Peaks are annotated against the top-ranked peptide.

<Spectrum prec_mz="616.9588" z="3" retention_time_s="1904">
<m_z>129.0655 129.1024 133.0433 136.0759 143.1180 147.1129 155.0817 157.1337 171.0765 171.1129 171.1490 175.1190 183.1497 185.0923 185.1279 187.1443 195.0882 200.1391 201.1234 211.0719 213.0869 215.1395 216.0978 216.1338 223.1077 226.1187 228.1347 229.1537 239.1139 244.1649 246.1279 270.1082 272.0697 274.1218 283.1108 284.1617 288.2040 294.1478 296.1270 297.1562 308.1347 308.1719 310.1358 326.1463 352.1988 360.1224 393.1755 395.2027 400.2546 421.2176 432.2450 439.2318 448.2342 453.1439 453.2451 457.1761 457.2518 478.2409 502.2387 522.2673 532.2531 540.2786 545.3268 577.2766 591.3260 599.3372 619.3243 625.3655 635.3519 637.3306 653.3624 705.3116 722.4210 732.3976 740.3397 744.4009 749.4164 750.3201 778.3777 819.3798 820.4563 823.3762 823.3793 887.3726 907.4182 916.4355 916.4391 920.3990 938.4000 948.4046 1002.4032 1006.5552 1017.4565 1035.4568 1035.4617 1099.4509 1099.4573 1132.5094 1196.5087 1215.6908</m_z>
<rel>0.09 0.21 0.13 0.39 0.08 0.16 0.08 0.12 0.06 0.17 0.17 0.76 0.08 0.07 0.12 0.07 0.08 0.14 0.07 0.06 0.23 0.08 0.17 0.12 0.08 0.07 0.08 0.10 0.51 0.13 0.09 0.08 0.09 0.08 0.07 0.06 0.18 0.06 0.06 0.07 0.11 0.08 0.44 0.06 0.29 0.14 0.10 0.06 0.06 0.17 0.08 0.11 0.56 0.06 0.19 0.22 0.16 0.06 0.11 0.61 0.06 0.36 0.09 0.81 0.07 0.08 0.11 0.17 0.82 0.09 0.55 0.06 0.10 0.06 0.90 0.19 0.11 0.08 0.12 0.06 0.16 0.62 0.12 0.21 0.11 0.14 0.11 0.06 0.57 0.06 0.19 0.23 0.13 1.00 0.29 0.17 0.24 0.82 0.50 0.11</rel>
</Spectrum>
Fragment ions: 175.12 (y1 +R), 288.20 (y2 +L), 448.23 (y3 +C[Carbamidomethyl]), 577.28 (y4 +E), 740.34 (y5 +Y), 887.37 (y6 +M[Oxidation]), 1002.40 (y7 +D), 1099.46 (y8 +P), 1196.51 (y9 +P), 215.14 (b2 +LT), 352.20 (b3 +H), 453.25 (b4 +T), 540.28 (b5 +S), 653.36 (b6 +L), 823.38 (y6-CH4SO), 938.40 (y7-CH4SO), 1035.46 (y8-CH4SO), 1132.51 (y9-CH4SO), 522.27 (b5-H2O), 635.35 (b6-H2O), 732.40 (b7-H2O), 187.14 (a2), 625.37 (a6), 308.13 (internal HTS-H2O), 326.15 (internal HTS), 360.12 (internal PDM[Oxidation]), 439.23 (internal HTSL), 453.14 (internal YEC[Carbamidomethyl]), 457.18 (internal PPDM[Oxidation]), 133.04 (Imm-C(cam)), 136.08 (Imm-Y)
Best match: LTHTSLPPDM[Oxidation]YEC[Carbamidomethyl]LR (very high)
Formula: C79H125N21O26S2 | Explained intensity: 59% | Cleavages seen: 13 of 14 | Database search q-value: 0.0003 | From protein: Lumican (LUM, A0A8C0SV20) | Residues: 316-330 | Precursor neutral mass: 1847.855 Da

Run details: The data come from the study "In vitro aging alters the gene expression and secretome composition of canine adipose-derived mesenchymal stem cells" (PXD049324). The biological source of the sample is Canis lupus familiaris. Sample conditions: strain: adipose-derived mesenchymal stem cells; material: secretome (conditioned culture medium); health: healthy donor; medium: serum-free DMEM low glucose, 48 h; extract: TCA/deoxycholate protein precipitation, trypsin digest. Proteins were digested with trypsin. Instrument for these spectra: Q Exactive Plus.